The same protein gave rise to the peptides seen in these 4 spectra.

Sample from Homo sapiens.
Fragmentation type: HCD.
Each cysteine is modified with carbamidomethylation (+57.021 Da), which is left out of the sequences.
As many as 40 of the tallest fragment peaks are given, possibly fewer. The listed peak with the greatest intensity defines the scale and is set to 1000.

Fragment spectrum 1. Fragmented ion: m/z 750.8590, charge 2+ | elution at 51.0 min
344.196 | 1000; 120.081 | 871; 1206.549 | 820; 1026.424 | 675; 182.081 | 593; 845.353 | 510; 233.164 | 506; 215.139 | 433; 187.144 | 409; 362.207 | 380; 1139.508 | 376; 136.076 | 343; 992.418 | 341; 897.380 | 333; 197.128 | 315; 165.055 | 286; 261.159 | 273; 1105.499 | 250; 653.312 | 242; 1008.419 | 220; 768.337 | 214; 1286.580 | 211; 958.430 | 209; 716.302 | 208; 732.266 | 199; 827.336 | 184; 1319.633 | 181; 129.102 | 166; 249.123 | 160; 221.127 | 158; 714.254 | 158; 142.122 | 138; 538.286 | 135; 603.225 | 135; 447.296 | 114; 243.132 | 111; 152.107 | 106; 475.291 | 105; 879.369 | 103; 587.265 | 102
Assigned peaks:
y1	182.081
y4	538.286
y5	653.312
y6	768.337
y7	897.380
y8	1026.424
y9	1139.508
y10	1286.580
b2	215.139
b3	362.207
b4	475.291
b10	1206.549
b11	1319.633
y7-H2O	879.369
y8-H2O	1008.419
b2-H2O	197.128
b3-H2O	344.196
a2	187.144
a4	447.296
int TF-CO	221.127
int FL-CO	233.164
int LE	243.132
int TF	249.123
int FL	261.159
F immonium	120.081
Y immonium	136.076
Call: LTFLEEDDKDLY
Probability correct: 99%

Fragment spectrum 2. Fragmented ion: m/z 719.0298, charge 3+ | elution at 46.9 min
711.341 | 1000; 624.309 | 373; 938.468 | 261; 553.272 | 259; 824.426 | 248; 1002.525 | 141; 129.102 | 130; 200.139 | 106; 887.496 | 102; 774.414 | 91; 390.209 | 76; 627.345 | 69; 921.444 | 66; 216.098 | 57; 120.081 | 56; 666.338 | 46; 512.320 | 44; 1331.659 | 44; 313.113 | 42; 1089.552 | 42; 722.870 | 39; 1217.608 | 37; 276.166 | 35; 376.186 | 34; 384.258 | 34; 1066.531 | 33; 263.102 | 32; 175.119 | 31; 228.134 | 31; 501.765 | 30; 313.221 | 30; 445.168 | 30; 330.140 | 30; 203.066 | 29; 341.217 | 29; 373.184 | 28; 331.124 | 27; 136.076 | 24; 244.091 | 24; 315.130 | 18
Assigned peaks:
y1	175.119
y2	276.166
y3	390.209
y4	553.272
y5	624.309
y6	711.341
y7	824.426
y8	938.468
y9	1066.531
b2	200.139
b3	313.221
b4	384.258
b5	512.320
b6	627.345
b7	774.414
b8	887.496
b9	1002.525
b9²⁺	501.765
b10	1089.552
b11	1217.608
b12	1331.659
b12²⁺	666.338
b13²⁺	722.870
y3-NH3	373.184
y8-NH3	921.444
int DS	203.066
int SQ	216.098
int NL	228.134
int QD	244.091
int DF	263.102
int DSQ-H2O	313.113
int AQD	315.130
int SQN	330.140
int DSQ	331.124
int DFL	376.186
int DSQN	445.168
F immonium	120.081
Y immonium	136.076
Call: AKLAQDFLDSQNLSAYNTR
Probability correct: 98%

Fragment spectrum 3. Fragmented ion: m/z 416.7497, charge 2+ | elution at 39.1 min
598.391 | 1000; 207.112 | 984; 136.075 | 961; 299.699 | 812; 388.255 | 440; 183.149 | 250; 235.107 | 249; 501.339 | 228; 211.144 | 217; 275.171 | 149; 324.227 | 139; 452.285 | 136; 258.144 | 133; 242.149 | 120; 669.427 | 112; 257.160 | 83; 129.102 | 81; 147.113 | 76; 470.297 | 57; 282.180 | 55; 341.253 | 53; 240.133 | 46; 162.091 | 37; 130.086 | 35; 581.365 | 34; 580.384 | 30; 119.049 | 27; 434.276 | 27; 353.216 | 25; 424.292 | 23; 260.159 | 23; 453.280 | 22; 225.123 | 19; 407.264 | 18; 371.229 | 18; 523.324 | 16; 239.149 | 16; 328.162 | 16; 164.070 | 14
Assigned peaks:
y1	147.113
y2	275.171
y3	388.255
y4	501.339
y5	598.391
y5²⁺	299.699
y6	669.427
b2	235.107
y1-H2O	129.102
y1-NH3	130.086
y2-H2O	257.160
y2-NH3	258.144
y3-NH3	371.229
y5-NH3	581.365
a2	207.112
int PI-CO	183.149
int PI	211.144
int LQ	242.149
int API	282.180
int PIL	324.227
int PILQ	452.285
Y immonium	136.075
Call: YAPILQK
Probability correct: 99%

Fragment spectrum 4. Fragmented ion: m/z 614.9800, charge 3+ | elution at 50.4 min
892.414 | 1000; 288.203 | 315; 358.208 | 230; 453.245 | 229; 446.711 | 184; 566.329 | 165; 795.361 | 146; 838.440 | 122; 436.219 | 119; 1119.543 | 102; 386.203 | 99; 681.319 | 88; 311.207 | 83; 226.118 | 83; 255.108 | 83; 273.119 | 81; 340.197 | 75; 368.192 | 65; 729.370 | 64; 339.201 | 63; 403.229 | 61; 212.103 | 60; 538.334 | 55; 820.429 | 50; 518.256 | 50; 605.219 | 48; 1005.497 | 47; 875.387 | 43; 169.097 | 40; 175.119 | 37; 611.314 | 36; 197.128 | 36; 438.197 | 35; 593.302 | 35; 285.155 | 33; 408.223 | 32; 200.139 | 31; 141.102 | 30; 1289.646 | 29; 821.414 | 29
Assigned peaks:
y1	175.119
y2	288.203
y3	403.229
y4	518.256
y5	681.319
y6	795.361
y7	892.414
y7²⁺	446.711
y8	1005.497
y9	1119.543
y11	1289.646
y13²⁺	729.370
b4	273.119
b5	386.203
b8	611.314
b10	838.440
y7-NH3	875.387
y7-NH3²⁺	438.197
b4-H2O	255.108
b5-H2O	368.192
b8-H2O	593.302
b10-H2O	820.429
b10-NH3	821.414
a5	358.208
int PA-CO	141.102
int PA	169.097
int PN	212.103
int PAG	226.118
int GIN	285.155
int GIPA	339.201
int PAGIN	453.245
int PAGINI	566.329
int PNYDD	605.219
Call: AGSGIPAGINIPNYDDLR
Probability correct: 99%

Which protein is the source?
Dipeptidyl peptidase 3 (DPP3, Q9NY33).

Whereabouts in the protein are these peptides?
AKLAQDFLDSQNLSAYNTR (181-199), YAPILQK (251-257), AGSGIPAGINIPNYDDLR (382-399), LTFLEEDDKDLY (424-435).

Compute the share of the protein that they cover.
covered=56; length=737 residues; coverage=8%